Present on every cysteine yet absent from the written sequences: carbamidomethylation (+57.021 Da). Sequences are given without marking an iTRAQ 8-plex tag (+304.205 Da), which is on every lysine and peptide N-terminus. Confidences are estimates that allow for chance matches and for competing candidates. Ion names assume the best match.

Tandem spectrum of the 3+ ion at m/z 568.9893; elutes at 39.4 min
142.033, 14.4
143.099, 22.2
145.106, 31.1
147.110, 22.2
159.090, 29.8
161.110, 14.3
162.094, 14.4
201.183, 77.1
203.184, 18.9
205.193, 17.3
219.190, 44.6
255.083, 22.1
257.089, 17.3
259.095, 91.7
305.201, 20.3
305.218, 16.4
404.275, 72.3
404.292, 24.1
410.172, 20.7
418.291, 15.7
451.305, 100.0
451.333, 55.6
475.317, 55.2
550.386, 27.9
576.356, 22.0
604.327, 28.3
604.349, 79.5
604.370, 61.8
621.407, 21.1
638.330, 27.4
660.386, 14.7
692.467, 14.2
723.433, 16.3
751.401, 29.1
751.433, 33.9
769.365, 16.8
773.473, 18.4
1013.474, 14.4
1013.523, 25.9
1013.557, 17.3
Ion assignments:
* 404.275 = b_1+
* 604.370 = b_3+
* 475.317 = b_2+
* 751.433 = b_4+
* 550.386 = y_2+
* 1013.523 = b_6+
* 576.356 = a_3+
* 410.172 = FFD internal
* 723.433 = a_4+
* 692.467 = y_4+
Sequences that fit:
1) VAEFFDAAVK [almost certain, 99%]
PTMs: only the fixed ones; Error: -14.5 ppm; Bonds covered: 6 of 9; Observed mass: 1703.946 Da

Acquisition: organism=Arachis hypogaea. Conditions of this sample: run type: fraction series; material: shell; extract: high-pH reversed-phase peptide fraction; itraq channels: mixed treatment conditions. Digestion was done with trypsin. Which instrument? TripleTOF 5600.